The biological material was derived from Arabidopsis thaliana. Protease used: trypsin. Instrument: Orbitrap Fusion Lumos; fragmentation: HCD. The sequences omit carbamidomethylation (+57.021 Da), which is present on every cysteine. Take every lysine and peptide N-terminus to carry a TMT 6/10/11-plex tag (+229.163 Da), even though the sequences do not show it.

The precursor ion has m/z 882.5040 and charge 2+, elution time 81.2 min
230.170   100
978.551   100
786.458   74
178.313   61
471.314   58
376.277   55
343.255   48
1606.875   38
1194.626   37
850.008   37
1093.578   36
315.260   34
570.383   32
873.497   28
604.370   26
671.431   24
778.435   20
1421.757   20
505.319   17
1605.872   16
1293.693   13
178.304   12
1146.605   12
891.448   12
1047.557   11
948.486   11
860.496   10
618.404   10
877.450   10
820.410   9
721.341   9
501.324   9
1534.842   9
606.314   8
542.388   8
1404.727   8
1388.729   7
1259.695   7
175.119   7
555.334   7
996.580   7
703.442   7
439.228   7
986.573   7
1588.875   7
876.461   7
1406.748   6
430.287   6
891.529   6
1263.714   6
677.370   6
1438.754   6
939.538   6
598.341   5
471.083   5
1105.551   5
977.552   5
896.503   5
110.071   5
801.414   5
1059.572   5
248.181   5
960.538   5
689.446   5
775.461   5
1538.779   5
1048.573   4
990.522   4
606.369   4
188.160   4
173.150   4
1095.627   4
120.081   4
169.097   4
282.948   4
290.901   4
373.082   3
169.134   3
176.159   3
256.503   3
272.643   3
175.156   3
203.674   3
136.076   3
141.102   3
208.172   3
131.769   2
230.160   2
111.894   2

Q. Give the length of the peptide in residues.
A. 11 amino acid residues.

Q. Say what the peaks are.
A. tag ion (230.170), a1 (315.260), b1 (343.255), y1 (376.277), b2 (471.314), y2 (505.319), a3 (542.388), b3 (570.383), y3 (618.404), b4 (671.431), y4 (778.435), b5 (786.458), b6 (873.497), y6-H2O (960.538), y6 (978.551), b7 (986.573), y7 (1093.578), b8 (1146.605), y8 (1194.626), b9 (1259.695), y9 (1293.693), b10 (1388.729), y10-NH3 (1404.727), y10 (1421.757)

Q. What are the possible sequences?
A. {"IQVTN[Deamidated]SICIEK": "99%"}

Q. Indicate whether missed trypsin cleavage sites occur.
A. No.